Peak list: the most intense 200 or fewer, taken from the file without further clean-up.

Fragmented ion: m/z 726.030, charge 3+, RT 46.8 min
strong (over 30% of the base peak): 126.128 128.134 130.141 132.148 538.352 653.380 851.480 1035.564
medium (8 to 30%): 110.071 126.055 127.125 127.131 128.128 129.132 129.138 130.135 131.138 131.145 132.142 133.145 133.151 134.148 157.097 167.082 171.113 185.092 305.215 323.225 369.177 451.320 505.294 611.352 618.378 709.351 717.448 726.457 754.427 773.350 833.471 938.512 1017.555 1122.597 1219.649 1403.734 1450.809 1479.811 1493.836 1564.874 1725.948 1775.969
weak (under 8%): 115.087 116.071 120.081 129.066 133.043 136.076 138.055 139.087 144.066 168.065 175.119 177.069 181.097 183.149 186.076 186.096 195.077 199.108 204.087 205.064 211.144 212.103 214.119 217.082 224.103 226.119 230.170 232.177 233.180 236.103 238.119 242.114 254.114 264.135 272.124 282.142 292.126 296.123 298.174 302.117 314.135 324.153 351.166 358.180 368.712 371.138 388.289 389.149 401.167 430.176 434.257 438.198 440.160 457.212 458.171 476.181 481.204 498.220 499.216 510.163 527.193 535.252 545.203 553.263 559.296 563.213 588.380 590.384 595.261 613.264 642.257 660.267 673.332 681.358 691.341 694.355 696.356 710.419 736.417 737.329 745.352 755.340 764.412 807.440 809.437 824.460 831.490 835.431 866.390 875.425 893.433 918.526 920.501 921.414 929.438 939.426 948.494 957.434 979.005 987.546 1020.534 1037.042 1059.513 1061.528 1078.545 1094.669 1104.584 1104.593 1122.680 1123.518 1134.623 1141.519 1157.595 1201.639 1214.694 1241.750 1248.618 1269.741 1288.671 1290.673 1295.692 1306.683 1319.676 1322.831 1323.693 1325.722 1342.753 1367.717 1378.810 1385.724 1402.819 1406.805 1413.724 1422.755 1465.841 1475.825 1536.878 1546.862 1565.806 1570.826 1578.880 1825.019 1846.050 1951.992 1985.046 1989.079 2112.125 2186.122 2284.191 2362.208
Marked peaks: 451.320 (y1); 538.352 (y2); 653.380 (y3); 754.427 (y4); 851.480 (y5); 938.512 (y6); 1035.564 (y7); 1122.597 (y8); 1219.649 (y9); 1306.683 (y10); 1403.734 (y11); 807.440 (y13 2+); 205.064 (b2); 302.117 (b3); 389.149 (b4); 476.181 (b5); 563.213 (b6); 660.267 (b7); 773.350 (b8); 957.434 (b10); 1141.519 (b12); 736.417 (y4-H2O); 368.712 (y4-H2O 2+); 833.471 (y5-H2O); 920.501 (y6-H2O); 1017.555 (y7-H2O); 1104.584 (y8-H2O); 1201.639 (y9-H2O); 1288.671 (y10-H2O); 1385.724 (y11-H2O); 238.119 (b3-CH4SO); 371.138 (b4-H2O); 458.171 (b5-H2O); 499.216 (b6-CH4SO); 545.203 (b6-H2O); 642.257 (b7-H2O); 709.351 (b8-CH4SO); 755.340 (b8-H2O); 893.433 (b10-CH4SO); 939.426 (b10-H2O); 1123.518 (b12-H2O); 177.069 (a2); 745.352 (a8); 929.438 (a10); 157.097 (internal PS-CO); 167.082 (internal PS-H2O); 171.113 (internal PT-CO); 181.097 (internal PT-H2O); 183.149 (internal PI-CO); 185.092 (internal PS); 199.108 (internal PT); 211.144 (internal PI); 217.082 (internal TD); 224.103 (internal GPS-H2O); 242.114 (internal GPS); 254.114 (internal PSS-H2O); 272.124 (internal PSS); 296.123 (internal PTD-H2O); 298.174 (internal SPI); 314.135 (internal PTD); 369.177 (internal PSPS); 401.167 (internal SPTD); 498.220 (internal PSPTD); 553.263 (internal PSPSPS); 305.215 (intact tag); 126.128 (reporter ion); 127.125 (reporter ion); 127.131 (reporter ion); 128.128 (reporter ion); 128.134 (reporter ion); 129.132 (reporter ion); 129.138 (reporter ion); 130.135 (reporter ion); 130.141 (reporter ion); 131.138 (reporter ion); 131.145 (reporter ion); 132.142 (reporter ion); 132.148 (reporter ion); 133.145 (reporter ion); 133.151 (reporter ion); 134.148 (reporter ion); 186.096 (internal PS isotope)
What it could be:
* M(+15.99)GPSSSPIPSPSPSPTDSK(+304.21), confident
Formula: C86[13C]7H151N21[15N]2O34S; Calculated mass: 2175.0690 Da; Matched intensity: 69%; From protein: Protein kinase C gamma type (Prkcg, P63319); Protein positions: 317-335; Species: Rattus norvegicus; Measured neutral mass: 2175.068 Da

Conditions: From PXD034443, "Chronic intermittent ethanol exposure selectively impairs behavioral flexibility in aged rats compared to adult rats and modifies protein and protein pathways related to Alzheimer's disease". The origin of the sample is Rattus norvegicus. The sample: material: hippocampus; time: young adult (8 weeks old at start); tmt mix: ethanol gavage and water gavage rats; fraction: 17. The protease here was trypsin. Which instrument? Q Exactive HF.